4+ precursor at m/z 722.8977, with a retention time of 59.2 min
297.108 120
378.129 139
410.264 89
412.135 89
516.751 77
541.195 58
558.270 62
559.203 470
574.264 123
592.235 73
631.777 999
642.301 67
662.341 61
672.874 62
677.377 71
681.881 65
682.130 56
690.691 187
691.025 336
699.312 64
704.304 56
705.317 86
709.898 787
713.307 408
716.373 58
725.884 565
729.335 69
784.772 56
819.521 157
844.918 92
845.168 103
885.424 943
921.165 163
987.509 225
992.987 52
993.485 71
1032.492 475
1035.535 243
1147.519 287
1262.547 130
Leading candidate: KAGRPIPVPGSGQQVTQLGHVKDLSTAF
Confidence: tentative
Peak assignments:
1035.535	y20^2+
690.691	y20^3+
819.521	b8
410.264	b8^2+
691.025	y20^3+ iso1

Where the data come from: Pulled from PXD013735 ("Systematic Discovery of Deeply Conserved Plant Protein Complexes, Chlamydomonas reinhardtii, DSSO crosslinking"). The sample under study is from Chlamydomonas reinhardtii. Sample conditions: run type: fraction series; strain: UTEX 90; material: whole-cell native extract; treatment: DSSO crosslinking (0.5 mM, 1 hour); extract: size exclusion chromatography fraction of native extract; fraction: SEC fraction 16. Proteins were subjected to digestion with chymotrypsin. Note that the data were acquired on Orbitrap Fusion Lumos with CID fragmentation.